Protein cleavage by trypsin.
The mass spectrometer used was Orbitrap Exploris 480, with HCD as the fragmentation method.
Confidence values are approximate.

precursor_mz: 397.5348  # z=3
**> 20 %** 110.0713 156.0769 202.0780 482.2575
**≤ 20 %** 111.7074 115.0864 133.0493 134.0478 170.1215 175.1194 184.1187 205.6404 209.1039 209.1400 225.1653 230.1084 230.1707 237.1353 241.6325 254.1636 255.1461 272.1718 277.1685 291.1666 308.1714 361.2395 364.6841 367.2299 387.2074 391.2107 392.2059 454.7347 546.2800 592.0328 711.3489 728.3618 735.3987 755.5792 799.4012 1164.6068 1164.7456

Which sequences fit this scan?
[+229.1629]-HDVM[+15.9949]AHVH
Confidence in the match: 0.99
Runners-up: -

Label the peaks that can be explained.
y1 = 156.0769, y2 = 255.1461, y3 = 392.2059, b1 = 367.2299, b1(2+) = 184.1187, b2 = 482.2575, b2(2+) = 241.6325, b3(2+) = 291.1666, b4 = 728.3618, b4(2+) = 364.6841, b5 = 799.4012, y2-H2O = 237.1353, y5-CH4SO = 546.2800, b5-CH4SO = 735.3987, internal-AH = 209.1039, internal-AHV = 308.1714, imm. H = 110.0713, tag ion = 230.1707

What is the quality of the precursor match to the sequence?
The expected m/z is 397.5361, making the error -3.3 ppm.

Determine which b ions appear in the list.
b1, b2, b3, b4 and b5.